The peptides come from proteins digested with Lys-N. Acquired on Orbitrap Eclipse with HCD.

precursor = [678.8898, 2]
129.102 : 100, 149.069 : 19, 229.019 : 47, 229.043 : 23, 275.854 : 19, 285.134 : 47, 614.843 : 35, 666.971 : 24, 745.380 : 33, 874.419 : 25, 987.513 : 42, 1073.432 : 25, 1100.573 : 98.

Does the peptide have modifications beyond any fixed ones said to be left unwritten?
No, nothing to report.

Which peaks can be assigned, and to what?
m/z 285.13: HF internal
m/z 614.84: y10++
m/z 745.38: y6+
m/z 874.42: y7+
m/z 987.51: y8+
m/z 1100.57: y9+

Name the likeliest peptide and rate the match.
KKLLEAQSHFR 99%